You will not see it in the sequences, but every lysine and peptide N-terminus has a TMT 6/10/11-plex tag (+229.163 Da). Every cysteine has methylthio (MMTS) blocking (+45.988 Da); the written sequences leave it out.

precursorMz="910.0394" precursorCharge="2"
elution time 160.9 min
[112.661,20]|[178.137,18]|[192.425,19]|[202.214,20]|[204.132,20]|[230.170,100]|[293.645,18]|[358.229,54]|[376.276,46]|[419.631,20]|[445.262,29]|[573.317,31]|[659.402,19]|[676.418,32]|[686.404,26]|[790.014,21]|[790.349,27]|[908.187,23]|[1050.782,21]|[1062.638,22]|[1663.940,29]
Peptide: QSQLATTLASNVK
Reliability: 0.99
Competing matches: none found
Modifications: only the fixed ones; Elemental formula: C73[13C]8H141N19[15N]2O25; Theoretical neutral mass: 1818.0617 Da; Precursor mass error: +1.4 ppm; Species: Oryctolagus cuniculus; Neutral mass: 1818.064 Da; Order not fixed by the main ion series: T6-A9, S10-V12
Fragment annotation: 376.276 y_1+; 676.418 y_4+; 1062.638 y_8+; 358.229 b_1+; 445.262 b_2+; 573.317 b_3+; 686.404 b_4+; 230.170 cleaved tag

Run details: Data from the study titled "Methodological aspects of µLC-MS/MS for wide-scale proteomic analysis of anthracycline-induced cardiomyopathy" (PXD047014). The sample analysed here came from Oryctolagus cuniculus. The study tests whether microflow LC-MS/MS can replace nanoflow LC-MS/MS for deep TMT-based proteomics, applied to rabbit left ventricular myocardium from severe daunorubicin-induced cardiomyopathy. Three daunorubicin-treated and three saline control rabbits were TMT-labelled, pooled, and analysed after 1D or 2D (high-pH fractionation) separation. The sample: strain: New Zealand White; material: left ventricular myocardium; tmt channels: daunorubicin-treated and saline control, 3 animals each. The proteins were cleaved with trypsin. Recorded with HCD fragmentation (instrument: Q Exactive).